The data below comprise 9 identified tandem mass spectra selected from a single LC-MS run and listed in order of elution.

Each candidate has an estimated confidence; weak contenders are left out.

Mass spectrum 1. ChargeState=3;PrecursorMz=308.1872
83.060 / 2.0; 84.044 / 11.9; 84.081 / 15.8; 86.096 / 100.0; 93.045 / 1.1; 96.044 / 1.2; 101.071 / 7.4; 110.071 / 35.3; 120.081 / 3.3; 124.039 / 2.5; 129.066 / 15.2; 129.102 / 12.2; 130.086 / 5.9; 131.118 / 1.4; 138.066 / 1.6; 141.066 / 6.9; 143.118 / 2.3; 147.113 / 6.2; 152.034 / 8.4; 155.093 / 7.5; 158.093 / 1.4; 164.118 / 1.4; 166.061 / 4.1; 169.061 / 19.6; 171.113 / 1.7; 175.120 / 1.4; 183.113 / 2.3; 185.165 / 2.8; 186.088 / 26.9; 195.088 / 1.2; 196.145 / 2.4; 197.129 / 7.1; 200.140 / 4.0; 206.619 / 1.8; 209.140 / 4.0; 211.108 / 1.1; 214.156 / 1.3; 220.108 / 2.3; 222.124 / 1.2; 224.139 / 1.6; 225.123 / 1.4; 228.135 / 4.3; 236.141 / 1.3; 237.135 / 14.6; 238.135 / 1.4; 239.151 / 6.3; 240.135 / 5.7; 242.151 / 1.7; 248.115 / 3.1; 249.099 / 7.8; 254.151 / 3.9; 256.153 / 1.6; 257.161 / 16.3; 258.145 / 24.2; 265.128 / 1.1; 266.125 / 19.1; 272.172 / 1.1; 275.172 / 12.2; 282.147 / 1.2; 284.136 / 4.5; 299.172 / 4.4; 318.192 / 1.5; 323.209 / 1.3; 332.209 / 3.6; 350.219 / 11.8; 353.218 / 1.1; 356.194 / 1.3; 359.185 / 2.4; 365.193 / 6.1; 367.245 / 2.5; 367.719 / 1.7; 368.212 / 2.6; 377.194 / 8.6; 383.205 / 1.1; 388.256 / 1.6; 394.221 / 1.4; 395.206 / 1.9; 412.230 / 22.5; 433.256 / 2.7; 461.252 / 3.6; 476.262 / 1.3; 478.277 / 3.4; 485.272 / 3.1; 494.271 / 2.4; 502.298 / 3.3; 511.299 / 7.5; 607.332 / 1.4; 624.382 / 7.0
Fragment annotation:
86.096	imm. L/I
110.071	imm. H
186.088	GQ internal
258.145	y2-NH3
412.230	y3
266.125	HQ internal
257.161	y2-H2O
84.081	imm. K-NH3
237.135	VH internal
129.102	y1-H2O
275.172	y2
84.044	imm. Q-NH3
350.219	LVH internal
511.299	y4
101.071	imm. Q
624.382	y5
147.113	y1
365.193	VHQ internal
130.086	y1-NH3
299.172	b3
209.140	VH-CO internal
478.277	QLVH internal
368.212	y6-NH3++
494.271	y4-NH3
143.118	a2
395.206	y3-NH3
206.619	y3++
171.113	b2
242.151	QL internal
256.153	y4++
238.135	VH internal M+1
158.093	GQ-CO internal
394.221	y3-H2O
214.156	QL-CO internal
282.147	b3-NH3
Likeliest peptide: LGQLVHQK
Match confidence: 99%
Modified residues: none
Calculated monoisotopic mass: 921.5396 Da

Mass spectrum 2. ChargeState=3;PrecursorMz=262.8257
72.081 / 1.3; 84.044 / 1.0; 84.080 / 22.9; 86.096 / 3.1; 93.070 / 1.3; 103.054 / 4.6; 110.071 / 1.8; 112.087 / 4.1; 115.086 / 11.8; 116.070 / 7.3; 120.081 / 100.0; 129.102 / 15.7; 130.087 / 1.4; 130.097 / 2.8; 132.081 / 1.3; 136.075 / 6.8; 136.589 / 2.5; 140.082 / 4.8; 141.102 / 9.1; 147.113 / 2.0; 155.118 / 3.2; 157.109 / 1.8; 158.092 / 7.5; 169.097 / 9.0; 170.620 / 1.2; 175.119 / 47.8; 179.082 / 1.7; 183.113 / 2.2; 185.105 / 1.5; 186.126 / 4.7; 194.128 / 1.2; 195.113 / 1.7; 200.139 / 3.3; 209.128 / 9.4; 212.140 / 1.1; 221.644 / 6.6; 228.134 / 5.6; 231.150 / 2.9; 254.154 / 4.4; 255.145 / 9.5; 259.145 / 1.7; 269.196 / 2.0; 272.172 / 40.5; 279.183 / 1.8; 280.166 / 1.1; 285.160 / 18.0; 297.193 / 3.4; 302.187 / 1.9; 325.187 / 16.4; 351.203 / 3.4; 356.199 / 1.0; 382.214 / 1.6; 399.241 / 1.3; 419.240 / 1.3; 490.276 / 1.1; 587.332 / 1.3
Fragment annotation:
120.081	imm. F
175.119	y1
272.172	y2
84.080	imm. K-NH3
255.145	y2-NH3
141.102	PA-CO internal
169.097	PA internal
158.092	y1-NH3
112.087	imm. R-NH3
351.203	b4-NH3
297.193	b3
200.139	b2
136.589	y2++
183.113	b2-NH3
269.196	a3
279.183	b3-H2O
157.109	y1-H2O
587.332	y5
419.240	y3
280.166	b3-NH3
490.276	y4
Likeliest peptide: AKPAFPR
Match confidence: 95%
Modified residues: none
Calculated monoisotopic mass: 785.4548 Da

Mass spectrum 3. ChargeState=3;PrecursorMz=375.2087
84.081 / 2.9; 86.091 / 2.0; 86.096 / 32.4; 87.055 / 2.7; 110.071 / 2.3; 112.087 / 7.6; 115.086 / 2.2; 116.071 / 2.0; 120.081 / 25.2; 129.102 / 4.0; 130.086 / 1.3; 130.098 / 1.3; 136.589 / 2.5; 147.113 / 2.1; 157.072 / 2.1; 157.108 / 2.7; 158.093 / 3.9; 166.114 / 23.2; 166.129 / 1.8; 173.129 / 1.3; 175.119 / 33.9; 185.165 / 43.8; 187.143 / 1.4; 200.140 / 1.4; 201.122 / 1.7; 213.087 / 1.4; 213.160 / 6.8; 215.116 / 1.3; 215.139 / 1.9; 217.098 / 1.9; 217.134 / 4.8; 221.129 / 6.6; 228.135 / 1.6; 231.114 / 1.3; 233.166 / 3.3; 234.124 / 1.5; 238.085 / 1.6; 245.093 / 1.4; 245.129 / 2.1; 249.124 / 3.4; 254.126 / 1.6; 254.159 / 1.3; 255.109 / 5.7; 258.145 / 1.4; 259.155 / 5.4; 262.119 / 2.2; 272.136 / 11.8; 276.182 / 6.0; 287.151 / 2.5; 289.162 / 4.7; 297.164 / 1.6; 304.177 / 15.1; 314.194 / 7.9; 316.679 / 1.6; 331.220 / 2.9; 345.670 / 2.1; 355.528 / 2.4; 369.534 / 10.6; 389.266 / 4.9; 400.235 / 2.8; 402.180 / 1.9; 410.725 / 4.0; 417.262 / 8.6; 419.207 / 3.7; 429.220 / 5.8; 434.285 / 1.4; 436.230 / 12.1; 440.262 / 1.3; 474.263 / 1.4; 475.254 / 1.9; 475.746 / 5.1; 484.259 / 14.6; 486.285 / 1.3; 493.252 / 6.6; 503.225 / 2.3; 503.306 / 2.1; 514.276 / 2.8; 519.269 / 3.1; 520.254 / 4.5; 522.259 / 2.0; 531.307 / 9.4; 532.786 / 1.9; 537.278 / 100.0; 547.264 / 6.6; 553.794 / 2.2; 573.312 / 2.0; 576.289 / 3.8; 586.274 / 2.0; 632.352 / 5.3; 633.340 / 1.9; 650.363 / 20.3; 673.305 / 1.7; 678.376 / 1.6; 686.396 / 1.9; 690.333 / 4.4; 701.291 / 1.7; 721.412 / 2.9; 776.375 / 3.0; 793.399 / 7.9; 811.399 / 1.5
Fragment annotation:
175.119	y1
86.096	imm. L/I
120.081	imm. F
166.114	y2++
304.177	b2
484.259	y7++
272.136	DR internal
369.534	prec-NH3+++
531.307	b4
417.262	b3
314.194	y2-NH3
793.399	b6
112.087	imm. R-NH3
276.182	a2
429.220	y3-NH3
475.746	y7-NH3++
389.266	a3
690.333	y5-NH3
410.725	y6++
158.093	y1-NH3
576.289	y4-NH3
419.207	FDR internal
776.375	b6-NH3
331.220	y2
514.276	b4-NH3
400.235	b3-NH3
157.108	y1-H2O
87.055	imm. N
287.151	b2-NH3
262.119	NF internal
345.670	y5-NH3++
503.306	a4
475.254	b7++
297.164	y4++
228.135	LN internal
678.376	b5
234.124	NF-CO internal
200.140	LN-CO internal
215.116	y3-NH3++
Likeliest peptide: RFLNFDRR
Match confidence: 99%
Modified residues: none
Calculated monoisotopic mass: 1122.6047 Da

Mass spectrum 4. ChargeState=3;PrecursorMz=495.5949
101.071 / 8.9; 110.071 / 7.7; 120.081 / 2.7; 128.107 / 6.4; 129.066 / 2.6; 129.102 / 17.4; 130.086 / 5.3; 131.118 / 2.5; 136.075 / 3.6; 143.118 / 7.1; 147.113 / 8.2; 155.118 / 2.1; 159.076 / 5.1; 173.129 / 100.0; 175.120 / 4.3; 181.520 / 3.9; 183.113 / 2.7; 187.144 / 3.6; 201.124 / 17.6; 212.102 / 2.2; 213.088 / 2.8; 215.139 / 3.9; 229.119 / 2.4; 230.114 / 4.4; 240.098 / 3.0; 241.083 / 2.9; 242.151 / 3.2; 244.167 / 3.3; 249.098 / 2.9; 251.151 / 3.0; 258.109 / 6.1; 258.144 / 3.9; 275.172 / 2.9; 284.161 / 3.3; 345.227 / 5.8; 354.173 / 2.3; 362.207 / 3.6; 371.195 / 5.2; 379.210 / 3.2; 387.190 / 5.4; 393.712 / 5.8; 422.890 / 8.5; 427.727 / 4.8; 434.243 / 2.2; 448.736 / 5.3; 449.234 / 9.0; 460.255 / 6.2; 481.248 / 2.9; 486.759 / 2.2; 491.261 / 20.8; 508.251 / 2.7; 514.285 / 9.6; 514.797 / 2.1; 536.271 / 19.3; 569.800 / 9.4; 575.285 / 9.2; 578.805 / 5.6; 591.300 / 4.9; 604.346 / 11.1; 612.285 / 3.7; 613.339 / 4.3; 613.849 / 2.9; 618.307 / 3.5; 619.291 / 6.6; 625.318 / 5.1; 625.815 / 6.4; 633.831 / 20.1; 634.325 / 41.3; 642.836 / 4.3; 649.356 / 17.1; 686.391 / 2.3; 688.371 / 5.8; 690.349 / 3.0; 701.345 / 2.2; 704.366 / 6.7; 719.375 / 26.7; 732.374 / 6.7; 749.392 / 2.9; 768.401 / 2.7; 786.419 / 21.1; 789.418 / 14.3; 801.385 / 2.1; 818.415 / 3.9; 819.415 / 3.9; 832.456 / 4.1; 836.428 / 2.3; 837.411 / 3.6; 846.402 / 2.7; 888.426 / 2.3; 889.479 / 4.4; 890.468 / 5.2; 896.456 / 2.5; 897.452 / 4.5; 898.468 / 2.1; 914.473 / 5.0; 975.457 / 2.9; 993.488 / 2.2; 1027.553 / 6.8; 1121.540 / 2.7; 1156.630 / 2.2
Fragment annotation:
173.129	a2
634.325	y11-NH3++
786.419	y7
633.831	y11-H2O++
536.271	y5
201.124	b2
129.102	y1-H2O
649.356	y6
514.285	y9++
569.800	y10-H2O++
449.234	y4
101.071	imm. Q
147.113	y1
110.071	imm. H
1027.553	y9
258.109	QE internal
393.712	y7++
578.805	y10++
448.736	y8-H2O++
130.086	y1-NH3
371.195	LQE internal
914.473	y8
897.452	y8-NH3
230.114	QE-CO internal
642.836	y11++
258.144	y2-NH3
819.415	b7-NH3
818.415	b7-H2O
362.207	y3
242.151	LQ internal
379.210	LQH internal
240.098	QE-H2O internal
251.151	HL internal
275.172	y2
183.113	b2-H2O
508.251	ELQH internal
768.401	y7-H2O
896.456	y8-H2O
836.428	b7
Likeliest peptide: SLQELQHLSSSQK
Match confidence: 99%
Modified residues: none
Calculated monoisotopic mass: 1483.7631 Da

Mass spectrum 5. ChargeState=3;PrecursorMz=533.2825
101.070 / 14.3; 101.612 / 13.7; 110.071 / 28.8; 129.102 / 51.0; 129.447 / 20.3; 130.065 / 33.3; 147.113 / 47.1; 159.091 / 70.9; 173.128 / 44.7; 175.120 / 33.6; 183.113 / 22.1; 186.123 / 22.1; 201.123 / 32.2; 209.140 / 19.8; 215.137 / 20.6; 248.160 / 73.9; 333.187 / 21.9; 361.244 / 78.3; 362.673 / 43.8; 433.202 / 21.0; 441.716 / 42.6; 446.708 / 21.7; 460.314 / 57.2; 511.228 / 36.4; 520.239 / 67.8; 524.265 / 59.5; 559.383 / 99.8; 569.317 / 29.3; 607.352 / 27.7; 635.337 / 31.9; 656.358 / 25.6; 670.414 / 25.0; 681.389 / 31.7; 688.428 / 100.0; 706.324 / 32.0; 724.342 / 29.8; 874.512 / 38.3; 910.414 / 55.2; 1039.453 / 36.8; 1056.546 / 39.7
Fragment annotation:
688.428	y6
559.383	y5
361.244	y3
248.160	y2
159.091	imm. W
520.239	b9++
460.314	y4
910.414	b8
129.102	y1-H2O
147.113	y1
362.673	b7++
874.512	y7
1039.453	b9
511.228	b9-H2O++
706.324	b7-H2O
724.342	b7
110.071	imm. H
670.414	y6-H2O
186.123	b2
446.708	b8-H2O++
215.137	LT internal
101.070	imm. Q
Likeliest peptide: KGHEQGSWEVVLTK
Match confidence: 99%
Modified residues: none
Calculated monoisotopic mass: 1596.8260 Da

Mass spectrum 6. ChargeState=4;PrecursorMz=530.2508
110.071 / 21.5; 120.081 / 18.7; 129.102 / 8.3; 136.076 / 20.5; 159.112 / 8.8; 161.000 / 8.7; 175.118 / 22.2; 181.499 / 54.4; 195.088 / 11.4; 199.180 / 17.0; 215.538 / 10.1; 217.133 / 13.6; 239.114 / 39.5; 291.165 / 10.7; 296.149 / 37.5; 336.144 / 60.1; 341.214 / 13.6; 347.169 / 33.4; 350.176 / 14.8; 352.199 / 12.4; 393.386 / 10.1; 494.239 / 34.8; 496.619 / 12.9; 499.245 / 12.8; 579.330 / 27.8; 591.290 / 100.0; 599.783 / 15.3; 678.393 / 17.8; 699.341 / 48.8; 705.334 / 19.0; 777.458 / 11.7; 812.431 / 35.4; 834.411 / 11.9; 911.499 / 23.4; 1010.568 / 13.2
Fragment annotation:
591.290	y5
296.149	y5++
494.239	y4
347.169	y3
175.118	y1
110.071	imm. H
136.076	imm. Y
705.334	y6
120.081	imm. F
199.180	a2
599.783	b10++
499.245	b8++
834.411	b7
Likeliest peptide: LLHEHFGYSNTNNPFGDR
Match confidence: 90%
Modified residues: none
Calculated monoisotopic mass: 2116.9715 Da

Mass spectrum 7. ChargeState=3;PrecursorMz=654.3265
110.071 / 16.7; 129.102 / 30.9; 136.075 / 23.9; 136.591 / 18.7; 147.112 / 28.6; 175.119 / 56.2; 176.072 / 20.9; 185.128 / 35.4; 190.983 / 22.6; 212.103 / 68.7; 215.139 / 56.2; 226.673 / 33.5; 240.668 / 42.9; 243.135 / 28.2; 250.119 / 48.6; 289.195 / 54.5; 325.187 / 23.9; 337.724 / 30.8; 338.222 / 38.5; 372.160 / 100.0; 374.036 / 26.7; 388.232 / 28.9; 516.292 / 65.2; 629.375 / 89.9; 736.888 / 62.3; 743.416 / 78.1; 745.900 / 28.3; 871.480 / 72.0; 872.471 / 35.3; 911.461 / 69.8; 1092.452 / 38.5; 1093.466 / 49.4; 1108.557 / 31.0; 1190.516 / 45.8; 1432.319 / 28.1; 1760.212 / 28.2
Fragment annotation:
372.160	b3-H2O
629.375	y5
743.416	y6
871.480	y7
516.292	y4
175.119	y1
215.139	a2
388.232	y3
243.135	b2
325.187	PNL internal
Likeliest peptide: ELM(ox)PNLQTM(ox)QNLQNVR
Match confidence: 90%
Modified residues: oxidation on M3 and oxidation on M9
Calculated monoisotopic mass: 1959.9506 Da

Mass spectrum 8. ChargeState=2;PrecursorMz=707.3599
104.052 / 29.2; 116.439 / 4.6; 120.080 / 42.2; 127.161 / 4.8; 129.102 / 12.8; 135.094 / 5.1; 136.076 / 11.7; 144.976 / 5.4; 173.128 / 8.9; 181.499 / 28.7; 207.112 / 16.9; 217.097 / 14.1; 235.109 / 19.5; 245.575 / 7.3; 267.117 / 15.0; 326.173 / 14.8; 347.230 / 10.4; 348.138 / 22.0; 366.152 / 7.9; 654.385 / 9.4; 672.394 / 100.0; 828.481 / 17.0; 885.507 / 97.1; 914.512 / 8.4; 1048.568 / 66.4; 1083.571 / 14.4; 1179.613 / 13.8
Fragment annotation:
672.394	y6
885.507	y9
1048.568	y10
120.080	imm. F
104.052	imm. M
348.138	b3-H2O
235.109	b2
828.481	y8
207.112	a2
326.173	PLD internal
217.097	b2-H2O
1179.613	y11
129.102	y1-H2O
136.076	imm. Y
347.230	y3
654.385	y6-H2O
366.152	b3
Likeliest peptide: FSMYGGVPLDSIK
Match confidence: 99%
Modified residues: none
Calculated monoisotopic mass: 1412.7010 Da

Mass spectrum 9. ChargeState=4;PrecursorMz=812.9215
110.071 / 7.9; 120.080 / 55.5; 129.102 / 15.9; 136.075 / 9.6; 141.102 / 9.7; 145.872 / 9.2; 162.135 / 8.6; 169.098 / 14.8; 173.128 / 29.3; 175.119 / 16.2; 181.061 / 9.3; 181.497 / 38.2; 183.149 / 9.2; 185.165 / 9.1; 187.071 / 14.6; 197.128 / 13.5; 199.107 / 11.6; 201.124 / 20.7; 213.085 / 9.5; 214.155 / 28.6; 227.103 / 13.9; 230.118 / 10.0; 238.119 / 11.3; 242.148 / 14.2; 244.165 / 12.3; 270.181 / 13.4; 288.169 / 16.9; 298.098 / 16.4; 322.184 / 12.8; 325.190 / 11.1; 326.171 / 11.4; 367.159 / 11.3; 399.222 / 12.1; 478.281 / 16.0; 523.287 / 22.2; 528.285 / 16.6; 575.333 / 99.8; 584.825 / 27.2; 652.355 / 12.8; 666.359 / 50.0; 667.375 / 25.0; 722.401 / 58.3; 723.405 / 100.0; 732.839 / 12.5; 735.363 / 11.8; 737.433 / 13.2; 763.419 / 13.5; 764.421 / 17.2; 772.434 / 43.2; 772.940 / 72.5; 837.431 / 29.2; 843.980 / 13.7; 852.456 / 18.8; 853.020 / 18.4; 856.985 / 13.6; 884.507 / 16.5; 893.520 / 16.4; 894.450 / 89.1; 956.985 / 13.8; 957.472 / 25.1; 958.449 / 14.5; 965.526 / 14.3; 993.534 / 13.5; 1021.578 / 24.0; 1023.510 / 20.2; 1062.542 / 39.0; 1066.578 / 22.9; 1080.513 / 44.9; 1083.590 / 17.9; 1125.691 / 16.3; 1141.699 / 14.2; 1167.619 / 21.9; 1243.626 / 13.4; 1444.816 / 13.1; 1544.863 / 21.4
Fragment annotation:
575.333	y5
894.450	y8
722.401	y6
120.080	imm. F
1080.513	y10
837.431	y7
214.155	a2
523.287	b5
764.421	b7
288.169	y5++
884.507	b16-NH3++
175.119	y1
478.281	y4
242.148	b2
322.184	y2
732.839	y14++
136.075	imm. Y
110.071	imm. H
Likeliest peptide: QLPPSQIPGLQHIYIVPASEGEGDFPGVFR
Match confidence: 90%
Modified residues: none
Calculated monoisotopic mass: 3247.6666 Da

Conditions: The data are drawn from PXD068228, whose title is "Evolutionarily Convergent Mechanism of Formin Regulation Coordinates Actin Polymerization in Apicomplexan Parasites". The sample is from Toxoplasma gondii ME49. Digestion was done with trypsin. Acquisition instrument: Orbitrap Eclipse.